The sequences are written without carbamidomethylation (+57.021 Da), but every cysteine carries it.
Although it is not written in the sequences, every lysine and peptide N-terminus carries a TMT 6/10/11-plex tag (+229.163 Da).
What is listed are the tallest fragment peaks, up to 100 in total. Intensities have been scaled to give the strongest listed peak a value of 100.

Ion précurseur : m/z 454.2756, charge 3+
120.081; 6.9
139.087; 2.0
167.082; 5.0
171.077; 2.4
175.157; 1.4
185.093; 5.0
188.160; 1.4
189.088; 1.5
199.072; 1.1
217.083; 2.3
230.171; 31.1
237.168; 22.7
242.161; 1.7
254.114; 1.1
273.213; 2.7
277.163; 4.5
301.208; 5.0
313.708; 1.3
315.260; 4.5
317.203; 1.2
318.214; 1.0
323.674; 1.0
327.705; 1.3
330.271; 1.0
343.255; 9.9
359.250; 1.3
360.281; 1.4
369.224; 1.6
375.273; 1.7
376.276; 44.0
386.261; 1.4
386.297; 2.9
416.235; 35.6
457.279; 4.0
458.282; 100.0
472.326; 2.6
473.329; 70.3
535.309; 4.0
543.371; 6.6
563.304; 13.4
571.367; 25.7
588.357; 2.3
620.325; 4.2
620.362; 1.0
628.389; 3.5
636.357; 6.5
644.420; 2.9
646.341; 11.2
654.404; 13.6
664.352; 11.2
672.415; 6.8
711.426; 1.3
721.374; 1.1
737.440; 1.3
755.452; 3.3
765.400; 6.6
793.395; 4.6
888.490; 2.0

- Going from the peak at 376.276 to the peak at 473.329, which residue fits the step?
  The match is proline (P): gap 97.053, residue mass 97.053.

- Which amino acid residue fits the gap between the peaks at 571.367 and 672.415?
  The gap comes to 101.048. The residue that fits is threonine (T), residue mass 101.048.

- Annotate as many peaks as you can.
  m/z 376.28: y1 +K
m/z 473.33: y2 +P
m/z 237.17: y2++
m/z 588.36: y3 +D
m/z 343.26: b1 +L
m/z 458.28: b2 +N[+0.9840]
m/z 571.37: b3 +L
m/z 672.42: b4 +T
m/z 888.49: b6 +TD
m/z 359.25: y1-NH3
m/z 654.40: b4-H2O
m/z 755.45: b5-H2O
m/z 315.26: a1
m/z 543.37: a3
m/z 644.42: a4
m/z 189.09: int. TD-CO
m/z 199.07: int. TD-H2O
m/z 217.08: int. TD
m/z 230.17: tag ion

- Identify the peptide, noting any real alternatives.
  LN[+0.9840]LTTDPK (confidence 0.99)